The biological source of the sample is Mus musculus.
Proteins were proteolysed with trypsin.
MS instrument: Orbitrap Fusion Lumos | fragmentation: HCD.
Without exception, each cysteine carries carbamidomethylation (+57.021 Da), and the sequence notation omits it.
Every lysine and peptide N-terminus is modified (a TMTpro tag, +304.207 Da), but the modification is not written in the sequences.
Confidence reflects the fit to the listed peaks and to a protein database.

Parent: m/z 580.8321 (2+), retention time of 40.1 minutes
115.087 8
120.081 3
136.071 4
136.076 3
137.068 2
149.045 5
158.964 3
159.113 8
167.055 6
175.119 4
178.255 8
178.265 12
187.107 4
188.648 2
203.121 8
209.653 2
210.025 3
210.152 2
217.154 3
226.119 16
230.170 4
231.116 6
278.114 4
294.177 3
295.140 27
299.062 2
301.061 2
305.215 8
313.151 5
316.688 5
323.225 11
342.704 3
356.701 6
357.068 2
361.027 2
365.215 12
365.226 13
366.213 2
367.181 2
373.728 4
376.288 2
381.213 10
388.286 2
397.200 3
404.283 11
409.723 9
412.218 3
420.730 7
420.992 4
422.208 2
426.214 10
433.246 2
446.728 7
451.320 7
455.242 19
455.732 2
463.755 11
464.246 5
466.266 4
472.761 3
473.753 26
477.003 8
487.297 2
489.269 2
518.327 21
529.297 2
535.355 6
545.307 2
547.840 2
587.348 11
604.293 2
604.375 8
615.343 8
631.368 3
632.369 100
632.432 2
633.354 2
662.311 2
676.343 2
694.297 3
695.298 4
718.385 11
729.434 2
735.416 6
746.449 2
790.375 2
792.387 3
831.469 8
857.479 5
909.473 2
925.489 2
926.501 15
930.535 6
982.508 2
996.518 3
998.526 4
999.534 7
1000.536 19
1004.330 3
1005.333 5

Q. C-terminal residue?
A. Valine, i.e. V.

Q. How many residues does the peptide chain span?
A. 8 residues long.

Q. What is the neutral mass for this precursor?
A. 1159.650 Da, which is the difference m/z − 1.00728 multiplied by 2.

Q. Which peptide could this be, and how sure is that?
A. VNNPQSVV (high, 99%)

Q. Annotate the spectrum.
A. [(217.154, "y2"), (295.140, "int(PQS-18)"), (305.215, "tag ion"), (313.151, "int(PQS)"), (376.288, "a1"), (404.283, "b1"), (412.218, "int(PQSV)"), (518.327, "b2"), (529.297, "y5"), (604.375, "a3"), (615.343, "b3-17"), (632.369, "b3"), (857.479, "b5"), (926.501, "b6-18")]